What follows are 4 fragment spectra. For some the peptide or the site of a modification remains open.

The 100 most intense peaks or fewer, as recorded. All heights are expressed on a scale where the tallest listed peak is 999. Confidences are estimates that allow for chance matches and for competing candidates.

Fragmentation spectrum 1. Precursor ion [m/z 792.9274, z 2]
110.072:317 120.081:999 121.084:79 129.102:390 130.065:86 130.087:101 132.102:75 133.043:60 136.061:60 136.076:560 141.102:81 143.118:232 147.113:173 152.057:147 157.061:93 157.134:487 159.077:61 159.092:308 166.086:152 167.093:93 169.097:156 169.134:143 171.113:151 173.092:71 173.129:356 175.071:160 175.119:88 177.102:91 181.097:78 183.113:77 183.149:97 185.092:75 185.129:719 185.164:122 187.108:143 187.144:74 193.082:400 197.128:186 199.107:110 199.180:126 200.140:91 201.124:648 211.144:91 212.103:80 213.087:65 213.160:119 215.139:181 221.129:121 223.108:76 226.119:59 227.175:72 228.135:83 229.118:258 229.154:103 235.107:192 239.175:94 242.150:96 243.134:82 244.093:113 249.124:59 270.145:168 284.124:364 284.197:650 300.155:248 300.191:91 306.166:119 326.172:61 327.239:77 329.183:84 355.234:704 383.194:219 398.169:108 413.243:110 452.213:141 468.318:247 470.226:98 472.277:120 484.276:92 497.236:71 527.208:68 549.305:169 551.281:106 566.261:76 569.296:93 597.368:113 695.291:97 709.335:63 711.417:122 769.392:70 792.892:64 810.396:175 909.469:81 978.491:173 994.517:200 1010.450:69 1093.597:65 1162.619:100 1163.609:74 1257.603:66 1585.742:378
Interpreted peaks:
157.134,a2
175.071,y2-H2O
185.129,b2
193.082,y2
284.124,internal PAD
284.197,b3
300.191,internal SVI
306.166,y3
327.239,a4
355.234,b4
383.194,internal PADV
398.169,internal NPAD
413.243,internal VAIE
468.318,b5
470.226,internal PADVS
569.296,internal PADVSV
994.517,b10
1093.597,b11
1162.619,b12-H2O
Top hit: AIVAIENPADVSVISS (0.99)
Formula: C69H117N17O25; Error: -0.3 ppm; Measured neutral mass: 1583.840 Da

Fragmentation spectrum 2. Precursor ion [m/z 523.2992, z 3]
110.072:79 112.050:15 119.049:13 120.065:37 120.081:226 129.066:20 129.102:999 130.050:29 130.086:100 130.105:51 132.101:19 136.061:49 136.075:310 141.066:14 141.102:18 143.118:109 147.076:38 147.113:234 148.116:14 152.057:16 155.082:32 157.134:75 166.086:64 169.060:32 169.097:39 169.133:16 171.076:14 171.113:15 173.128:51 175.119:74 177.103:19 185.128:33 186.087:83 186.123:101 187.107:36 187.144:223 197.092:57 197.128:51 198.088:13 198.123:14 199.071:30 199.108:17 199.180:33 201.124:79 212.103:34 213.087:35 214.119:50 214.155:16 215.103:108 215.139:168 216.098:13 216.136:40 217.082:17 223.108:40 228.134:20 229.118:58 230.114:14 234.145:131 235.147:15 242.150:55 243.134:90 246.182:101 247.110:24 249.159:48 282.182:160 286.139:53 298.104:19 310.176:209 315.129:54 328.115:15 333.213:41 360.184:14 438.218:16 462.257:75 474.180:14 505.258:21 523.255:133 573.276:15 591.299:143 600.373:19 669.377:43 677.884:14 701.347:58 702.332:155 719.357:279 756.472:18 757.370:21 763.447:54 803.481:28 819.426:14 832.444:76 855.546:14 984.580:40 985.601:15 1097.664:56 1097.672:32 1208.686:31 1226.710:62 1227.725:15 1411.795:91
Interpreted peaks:
129.102,a1
130.086,y1-NH3
130.105,a1 isotope
147.113,y1
148.116,y1 isotope
186.123,a2
214.119,b2
215.139,y4-NH3^2+
216.136,y2-H2O
234.145,y2
235.147,y2 isotope
315.129,internal GQE
333.213,y3
600.373,y6
669.377,y12-NH3^2+
677.884,y12^2+
756.472,y7
855.546,y8
984.580,y9
1097.664,y10
1226.710,y11
1411.795,y13
Top hit: [+57.0215]-VGQEIEVRPGIVSK (0.85); alternatively something unlisted (0.15)
Formula: C68H118N20O22; Error: +1.8 ppm; Measured neutral mass: 1566.876 Da

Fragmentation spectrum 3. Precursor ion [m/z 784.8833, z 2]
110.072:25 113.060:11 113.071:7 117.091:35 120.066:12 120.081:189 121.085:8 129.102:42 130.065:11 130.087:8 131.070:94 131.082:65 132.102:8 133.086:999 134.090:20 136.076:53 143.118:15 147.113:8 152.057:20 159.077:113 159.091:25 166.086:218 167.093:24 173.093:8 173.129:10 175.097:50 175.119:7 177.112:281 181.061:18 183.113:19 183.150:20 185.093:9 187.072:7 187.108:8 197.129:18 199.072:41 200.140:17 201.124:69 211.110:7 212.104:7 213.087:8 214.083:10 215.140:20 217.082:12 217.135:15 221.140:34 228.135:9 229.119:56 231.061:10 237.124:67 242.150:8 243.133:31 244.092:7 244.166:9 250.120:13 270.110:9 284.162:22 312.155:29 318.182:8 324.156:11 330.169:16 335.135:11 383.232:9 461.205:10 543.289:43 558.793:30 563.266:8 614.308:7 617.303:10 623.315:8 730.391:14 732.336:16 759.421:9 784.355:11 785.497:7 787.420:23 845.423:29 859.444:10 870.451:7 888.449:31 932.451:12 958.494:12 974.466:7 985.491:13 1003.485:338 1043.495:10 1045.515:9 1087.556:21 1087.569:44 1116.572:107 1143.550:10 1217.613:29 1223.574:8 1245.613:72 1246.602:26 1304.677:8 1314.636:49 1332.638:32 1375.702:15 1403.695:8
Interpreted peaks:
120.081,immonium F
121.085,immonium F isotope
131.082,a2
159.077,b2
166.086,y1
237.124,y2
244.166,a3
312.155,internal TDL-H2O
324.156,y3
330.169,internal TDL
461.205,internal PFTD
543.289,b5
558.793,b10^2+
614.308,b11-H2O^2+
623.315,b11^2+
870.451,b8-H2O
1003.485,b9
1116.572,b10
1217.613,a11
1245.613,b11
1314.636,b12-H2O
1332.638,b12
1403.695,b13
Top hit: ASLDRPFTDLESAF (0.99)
Formula: C70H105N17O24; Error: +0.1 ppm; Measured neutral mass: 1567.752 Da

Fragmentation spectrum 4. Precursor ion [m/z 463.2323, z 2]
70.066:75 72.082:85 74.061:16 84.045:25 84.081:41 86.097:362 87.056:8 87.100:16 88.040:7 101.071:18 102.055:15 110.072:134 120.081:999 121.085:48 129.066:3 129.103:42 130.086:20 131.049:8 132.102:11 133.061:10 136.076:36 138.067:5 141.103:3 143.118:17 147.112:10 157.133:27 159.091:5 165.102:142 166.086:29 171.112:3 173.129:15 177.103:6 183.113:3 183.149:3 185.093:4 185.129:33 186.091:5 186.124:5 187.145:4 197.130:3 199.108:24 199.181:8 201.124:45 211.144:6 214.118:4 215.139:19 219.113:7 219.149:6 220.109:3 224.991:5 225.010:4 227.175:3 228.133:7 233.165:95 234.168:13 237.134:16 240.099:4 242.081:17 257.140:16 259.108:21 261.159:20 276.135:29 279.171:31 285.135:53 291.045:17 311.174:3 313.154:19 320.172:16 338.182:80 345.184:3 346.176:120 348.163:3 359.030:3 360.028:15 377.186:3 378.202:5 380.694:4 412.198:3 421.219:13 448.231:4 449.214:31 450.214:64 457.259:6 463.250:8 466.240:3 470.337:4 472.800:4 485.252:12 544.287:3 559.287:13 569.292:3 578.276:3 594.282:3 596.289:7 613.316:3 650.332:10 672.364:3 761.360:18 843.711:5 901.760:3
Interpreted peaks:
72.082,immonium V
74.061,immonium T
84.045,immonium Q-NH3
101.071,immonium Q
110.072,immonium H
120.081,immonium F
121.085,immonium F isotope
166.086,y1
173.129,internal TV-CO
183.113,internal TV-H2O
201.124,internal TV
237.134,internal VH
257.140,internal HF-CO
259.108,b2-NH3
276.135,b2
285.135,internal HF
313.154,y2
320.172,internal TVH-H2O
338.182,internal TVH
377.186,b3
380.694,b6^2+
450.214,y3
466.240,internal QTVH
485.252,internal TVHF
596.289,b5-NH3
613.316,b5
650.332,y5
761.360,y6-NH3
Top hit: FQTVHFF (0.30); alternatively something unlisted (0.70)
Measured neutral mass: 924.450 Da

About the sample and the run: Source species: Mus musculus. The study asks how deficiency of insulin-degrading enzyme (IDE) affects protein homeostasis and the unfolded protein response in pancreatic beta cells. Islets from three IDE knockout and three wild-type non-obese diabetic (NOD) mice were compared by label-free proteomics, each sample injected three times. Enzyme used for proteolysis: trypsin. The peptides were measured on timsTOF. Note that fragments of known charge are reported as if singly charged.